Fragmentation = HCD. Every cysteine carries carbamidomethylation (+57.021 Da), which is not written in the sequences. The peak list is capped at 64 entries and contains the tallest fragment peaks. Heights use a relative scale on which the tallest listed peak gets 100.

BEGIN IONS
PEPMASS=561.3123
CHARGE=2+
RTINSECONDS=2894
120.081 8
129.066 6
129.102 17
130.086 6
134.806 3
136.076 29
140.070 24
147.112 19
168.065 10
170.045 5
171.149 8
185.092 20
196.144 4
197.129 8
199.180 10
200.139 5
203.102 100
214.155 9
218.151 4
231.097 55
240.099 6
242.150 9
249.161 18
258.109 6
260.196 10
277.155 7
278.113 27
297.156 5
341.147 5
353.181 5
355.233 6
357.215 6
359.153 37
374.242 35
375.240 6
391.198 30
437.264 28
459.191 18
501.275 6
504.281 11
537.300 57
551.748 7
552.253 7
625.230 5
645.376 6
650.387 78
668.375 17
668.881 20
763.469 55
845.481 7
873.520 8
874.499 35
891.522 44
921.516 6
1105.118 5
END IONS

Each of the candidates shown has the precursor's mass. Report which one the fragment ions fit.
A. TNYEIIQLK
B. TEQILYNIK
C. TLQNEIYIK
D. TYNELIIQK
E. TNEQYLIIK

B; TEQILYNIK. The matched b and y ions number 2 for A, 9 for B, 2 for C, 1 for D and 2 for E.

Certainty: confident
Peak labels:
* 147.112 = y1
* 260.196 = y2
* 374.242 = y3
* 537.300 = y4
* 650.387 = y5
* 763.469 = y6
* 891.522 = y7
* 231.097 = b2
* 359.153 = b3
* 129.102 = y1-H2O
* 130.086 = y1-NH3
* 357.215 = y3-NH3
* 874.499 = y7-NH3
* 341.147 = b3-H2O
* 203.102 = a2
* 214.155 = int(QI-CO)
* 240.099 = int(EQ-H2O)
* 242.150 = int(QI)
* 249.161 = int(LY-CO)
* 258.109 = int(EQ)
* 277.155 = int(LY)
* 278.113 = int(YN)
* 355.233 = int(QIL)
* 391.198 = int(LYN)
* 504.281 = int(ILYN)
* 136.076 = immonium Y